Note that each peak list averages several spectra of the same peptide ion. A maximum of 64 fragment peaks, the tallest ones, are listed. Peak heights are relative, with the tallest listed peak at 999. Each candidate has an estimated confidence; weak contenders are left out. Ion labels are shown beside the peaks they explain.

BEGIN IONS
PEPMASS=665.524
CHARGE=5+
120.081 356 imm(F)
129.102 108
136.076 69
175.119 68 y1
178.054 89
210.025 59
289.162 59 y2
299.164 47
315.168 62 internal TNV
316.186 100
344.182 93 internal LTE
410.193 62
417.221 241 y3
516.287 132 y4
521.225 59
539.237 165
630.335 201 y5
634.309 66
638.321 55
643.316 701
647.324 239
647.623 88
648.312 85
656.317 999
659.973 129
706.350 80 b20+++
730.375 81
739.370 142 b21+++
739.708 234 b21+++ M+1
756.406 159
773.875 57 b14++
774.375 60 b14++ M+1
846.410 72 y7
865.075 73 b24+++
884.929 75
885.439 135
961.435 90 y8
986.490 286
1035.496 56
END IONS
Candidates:
#1 HGHHSHGKPLTEVEQKAAN[Deamidated]GVFDDTNVQNR, probability 90%
Elemental formula: C140H215N47O48 | Theoretical neutral mass: 3322.5828 Da | Residues whose order the peaks leave open: H1-E14, Q15-G20

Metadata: The material is from Escherichia coli. These are HCD spectra.